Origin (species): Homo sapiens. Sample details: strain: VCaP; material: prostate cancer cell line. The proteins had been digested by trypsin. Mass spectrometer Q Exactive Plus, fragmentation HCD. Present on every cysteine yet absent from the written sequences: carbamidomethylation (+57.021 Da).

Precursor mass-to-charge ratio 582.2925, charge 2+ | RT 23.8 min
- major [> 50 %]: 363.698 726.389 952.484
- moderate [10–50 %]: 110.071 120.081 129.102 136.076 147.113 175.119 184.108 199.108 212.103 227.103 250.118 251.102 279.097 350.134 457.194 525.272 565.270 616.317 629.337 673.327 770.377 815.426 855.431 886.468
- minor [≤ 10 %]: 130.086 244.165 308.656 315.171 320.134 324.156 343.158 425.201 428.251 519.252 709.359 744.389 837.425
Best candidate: NPPEPPANTAR
Posterior probability: 0.99
Modified residues: none; Formula: C49H78N16O17; Precursor mass error: -2.3 ppm; Bond coverage: 6 of 10; Source protein: Single-minded homolog 2 (SIM2, Q14190); Protein positions: 507-517; Measured neutral mass: 1162.570 Da; Order taken from the database: P6-A10
Labelled peaks: y1 at 175.119 | a2 at 184.108 | int PE-CO at 199.108 | b2 at 212.103 | int PE at 227.103 | y6++ at 315.171 | int PPE at 324.156 | y7++ at 363.698 | y10++ at 525.272 | y6 at 629.337 | y7-NH3 at 709.359 | y7 at 726.389 | y8-H2O at 837.425 | y8 at 855.431 | y9 at 952.484